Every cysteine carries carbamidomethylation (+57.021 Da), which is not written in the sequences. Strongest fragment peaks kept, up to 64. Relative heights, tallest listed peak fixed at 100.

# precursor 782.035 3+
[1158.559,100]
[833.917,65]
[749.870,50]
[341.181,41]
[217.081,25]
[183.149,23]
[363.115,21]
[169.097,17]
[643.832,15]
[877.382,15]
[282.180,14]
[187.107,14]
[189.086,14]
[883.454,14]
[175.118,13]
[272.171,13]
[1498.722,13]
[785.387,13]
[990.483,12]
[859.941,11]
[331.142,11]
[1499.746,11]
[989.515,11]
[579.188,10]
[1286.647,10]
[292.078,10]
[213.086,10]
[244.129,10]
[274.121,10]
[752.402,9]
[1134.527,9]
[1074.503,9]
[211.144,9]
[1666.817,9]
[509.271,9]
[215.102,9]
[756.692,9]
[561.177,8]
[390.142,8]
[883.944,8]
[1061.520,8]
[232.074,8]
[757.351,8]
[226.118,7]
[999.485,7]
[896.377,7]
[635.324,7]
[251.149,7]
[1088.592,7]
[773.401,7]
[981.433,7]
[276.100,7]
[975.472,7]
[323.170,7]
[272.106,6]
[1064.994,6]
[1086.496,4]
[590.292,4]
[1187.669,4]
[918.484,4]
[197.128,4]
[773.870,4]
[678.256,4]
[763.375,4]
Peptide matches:
* SEMCAVPAPDKPALSEEEVER: high, 99%
Modified residues: only the fixed ones
Elemental formula: C97H158N26O37S2
Theoretical neutral mass: 2343.0723 Da
Explained intensity: 67%
Bonds covered: 11 of 20
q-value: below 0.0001
Source protein: Eukaryotic translation initiation factor 4 gamma 3 (Eif4g3, Q80XI3)
Protein's organism: Mus musculus
Precursor neutral mass: 2343.083 Da
Residues the ladder does not order: S1-E2, M3-A5, P9-D10, S15-E20
What each peak is:
175.118  y1 +R
877.382  y7
990.483  y8 +L
1061.520  y9 +A
1158.559  y10 +P
1286.647  y11 +K
643.832  y11 2+
1498.722  y13 +PD
749.870  y13 2+
785.387  y14 2+ +A
1666.817  y15 +P
833.917  y15 2+
883.454  y16 2+ +V
217.081  b2 +SE
579.188  b5 +MCA
678.256  b6 +V
635.324  y11-NH3 2+
561.177  b5-H2O
189.086  a2
169.097  internal PA
197.128  internal VP
213.086  internal PD
232.074  internal CA
244.129  internal DK
282.180  internal PAL
292.078  internal MC
331.142  internal CAV
341.181  internal PDK
363.115  internal MCA
509.271  internal PAPDK

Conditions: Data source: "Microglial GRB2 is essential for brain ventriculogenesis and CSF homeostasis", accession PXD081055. Sample from Mus musculus. Proteins were cut into peptides with trypsin. The instrument was Q Exactive Plus, and the fragmentation method was HCD.